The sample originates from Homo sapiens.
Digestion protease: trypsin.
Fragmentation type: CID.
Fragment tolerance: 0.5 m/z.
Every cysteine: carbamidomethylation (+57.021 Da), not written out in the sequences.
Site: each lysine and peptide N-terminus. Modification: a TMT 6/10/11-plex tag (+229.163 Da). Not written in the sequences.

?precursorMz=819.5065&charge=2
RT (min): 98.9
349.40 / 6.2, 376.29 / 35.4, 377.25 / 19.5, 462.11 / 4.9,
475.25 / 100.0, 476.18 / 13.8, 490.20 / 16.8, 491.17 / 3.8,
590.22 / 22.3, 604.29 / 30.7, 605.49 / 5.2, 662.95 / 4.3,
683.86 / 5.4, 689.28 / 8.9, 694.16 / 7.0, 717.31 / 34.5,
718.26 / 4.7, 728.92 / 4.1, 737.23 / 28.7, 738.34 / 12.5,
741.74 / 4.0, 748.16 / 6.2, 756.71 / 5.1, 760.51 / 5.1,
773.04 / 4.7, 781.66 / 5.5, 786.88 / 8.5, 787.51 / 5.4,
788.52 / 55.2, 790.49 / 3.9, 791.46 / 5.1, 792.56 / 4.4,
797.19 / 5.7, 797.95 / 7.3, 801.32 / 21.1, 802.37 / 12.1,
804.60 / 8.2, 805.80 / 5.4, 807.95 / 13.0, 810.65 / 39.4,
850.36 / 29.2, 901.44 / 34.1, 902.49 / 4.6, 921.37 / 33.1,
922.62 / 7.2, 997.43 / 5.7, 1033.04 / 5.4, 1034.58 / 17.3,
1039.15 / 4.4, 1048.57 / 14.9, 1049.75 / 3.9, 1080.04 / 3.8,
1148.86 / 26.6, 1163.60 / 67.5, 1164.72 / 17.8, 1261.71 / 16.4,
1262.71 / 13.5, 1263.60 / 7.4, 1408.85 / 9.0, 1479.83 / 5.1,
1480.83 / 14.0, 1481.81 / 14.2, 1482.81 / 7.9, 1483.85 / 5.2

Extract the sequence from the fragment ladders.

The precursor, m/z 819.5065 with charge state 2+, has neutral mass 1636.998 Da.

y ladder from the C-terminus, baseline water + proton = 19.018:
y1 376.29: +357.27 = K(+229.16)
y2 475.25: +98.96 = V
y3 590.22: +114.97 = D
y4 737.23: +147.01 = F
y5 850.36: +113.13 = L/I
y6 921.37: +71.01 = A
y7 1034.58: +113.21 = L/I
y8 1148.86: +114.28 = N
y9 1261.71: +112.85 = L/I
The gap from the last y ion to the whole peptide (MH+) is 376.30, which corresponds to F with the terminal +229.16

b ions, from the N-terminus, starting at a proton (1.007):
b2 490.20: +489.19 = possibly E + M, or F + L/I, or L/I + M(+15.99), or P + Y, after taking off the terminal +229.16
b3 604.29: +114.09 = N
b4 717.31: +113.02 = L/I
b5 788.52: +71.21 = A
b6 901.44: +112.92 = L/I
b7 1048.57: +147.13 = F
b8 1163.60: +115.03 = D
Gap between the last b ion and the whole peptide (MH+, less water): 456.40 = possibly K(+229.16) + V

Calculated mass 1636.996 Da; matched peptide FINLALFDVK. The steps do not tell L from I, so the letters chosen there are not shown by the ladders.

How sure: 0.99
Matched peaks: 376.29 [y1], 475.25 [y2], 590.22 [y3], 737.23 [y4], 850.36 [y5], 921.37 [y6], 1034.58 [y7], 1148.86 [y8], 1261.71 [y9], 490.20 [b2], 604.29 [b3], 717.31 [b4], 788.52 [b5], 901.44 [b6], 1048.57 [b7], 1163.60 [b8], 462.11 [a2], 689.28 [a4], 760.51 [a5], 810.65 [prec-H2O++], 476.18 [y2 isotope], 491.17 [b2 isotope], 718.26 [b4 isotope], 738.34 [y4 isotope], 902.49 [b6 isotope], 1049.75 [b7 isotope], 1164.72 [b8 isotope]